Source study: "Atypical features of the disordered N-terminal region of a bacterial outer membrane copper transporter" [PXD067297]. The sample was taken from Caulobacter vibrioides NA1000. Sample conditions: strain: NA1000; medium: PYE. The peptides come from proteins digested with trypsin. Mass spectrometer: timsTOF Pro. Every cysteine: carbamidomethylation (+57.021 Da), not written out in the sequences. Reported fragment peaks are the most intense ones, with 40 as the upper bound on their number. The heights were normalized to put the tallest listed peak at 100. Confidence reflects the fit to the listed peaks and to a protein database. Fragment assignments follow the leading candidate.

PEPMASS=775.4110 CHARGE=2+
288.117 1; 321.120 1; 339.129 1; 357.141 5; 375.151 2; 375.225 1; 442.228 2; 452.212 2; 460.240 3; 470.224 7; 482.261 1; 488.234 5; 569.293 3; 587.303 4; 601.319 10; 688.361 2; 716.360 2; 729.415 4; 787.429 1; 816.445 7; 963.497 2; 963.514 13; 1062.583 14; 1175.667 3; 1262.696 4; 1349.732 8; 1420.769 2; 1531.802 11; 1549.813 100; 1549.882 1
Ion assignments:
1549.813: prec
1062.583: y9
963.514: y8
601.319: y5
1349.732: y12
816.445: y7
470.224: b5-H2O
357.141: b4-H2O
488.234: b5
1262.696: y11
587.303: b6
729.415: y6
1175.667: y10
460.240: a5
569.293: b6-H2O
1420.769: y13
375.151: b4
442.228: internal SKPE
716.360: b7-H2O
375.225: y3
288.117: b3
482.261: y8++
Possible peptides:
1. EASSIVFSKPEVEK (confident)
Mods: none
Theoretical neutral mass: 1548.8035 Da
Error: +2.5 ppm
Share of listed intensity explained: 90%
Source protein: Cytochrome c2 (CCNA_03030, A0A0H3CC26)
Measured neutral mass: 1548.807 Da
Residues the ladder does not order: P10-E11, V12-K14